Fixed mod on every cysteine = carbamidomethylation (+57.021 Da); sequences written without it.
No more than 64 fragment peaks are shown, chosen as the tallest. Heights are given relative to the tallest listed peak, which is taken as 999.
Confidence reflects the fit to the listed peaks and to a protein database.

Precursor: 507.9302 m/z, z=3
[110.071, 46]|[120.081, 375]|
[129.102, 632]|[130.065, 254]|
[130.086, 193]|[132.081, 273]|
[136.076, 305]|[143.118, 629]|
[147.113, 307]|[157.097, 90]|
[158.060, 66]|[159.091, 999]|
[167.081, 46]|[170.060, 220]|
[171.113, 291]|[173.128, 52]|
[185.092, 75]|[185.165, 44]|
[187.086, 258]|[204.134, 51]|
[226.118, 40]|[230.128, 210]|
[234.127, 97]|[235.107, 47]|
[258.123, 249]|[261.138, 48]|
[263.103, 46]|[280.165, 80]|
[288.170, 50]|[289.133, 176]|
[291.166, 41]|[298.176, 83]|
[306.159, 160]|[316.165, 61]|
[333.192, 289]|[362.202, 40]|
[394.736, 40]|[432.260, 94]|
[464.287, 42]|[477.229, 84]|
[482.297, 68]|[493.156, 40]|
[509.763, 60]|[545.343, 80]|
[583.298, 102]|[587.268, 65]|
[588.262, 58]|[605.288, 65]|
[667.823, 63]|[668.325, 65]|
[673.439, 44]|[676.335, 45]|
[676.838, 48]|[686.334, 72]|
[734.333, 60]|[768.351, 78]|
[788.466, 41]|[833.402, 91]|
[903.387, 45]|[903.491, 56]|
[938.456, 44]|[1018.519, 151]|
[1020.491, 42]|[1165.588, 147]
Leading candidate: VAWFDDDKLVWK
ID confidence: confident, 99%
Mods: none; Formula: C74H104N16O19; Calculated mass: 1520.7664 Da; Precursor error: +1.6 ppm; Share of listed intensity explained: 61%; Protein match: Probable butyrate kinase (buk, B5Y8N2); Position in protein: 17-28; Organism: Coprothermobacter proteolyticus
Peak identities: [(147.113, "y1"), (333.192, "y2"), (432.260, "y3"), (545.343, "y4"), (673.439, "y5"), (788.466, "y6"), (394.736, "y6 2+"), (903.491, "y7"), (1018.519, "y8"), (509.763, "y8 2+"), (1165.588, "y9"), (583.298, "y9 2+"), (676.335, "y10 2+"), (171.113, "b2"), (129.102, "y1-H2O"), (130.086, "y1-NH3"), (316.165, "y2-NH3"), (667.823, "y10-NH3 2+"), (143.118, "a2"), (230.128, "AW-CO internal"), (235.107, "FD-CO internal"), (258.123, "AW internal"), (263.103, "FD internal"), (493.156, "FDDD internal"), (120.081, "Imm-F"), (159.091, "Imm-W"), (668.325, "y10-NH3 2+ 13C"), (676.838, "y10 2+ 13C")]

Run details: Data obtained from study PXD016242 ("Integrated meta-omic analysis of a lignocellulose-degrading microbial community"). The digest was prepared with trypsin. Instrument = Q Exactive; fragmentation = HCD.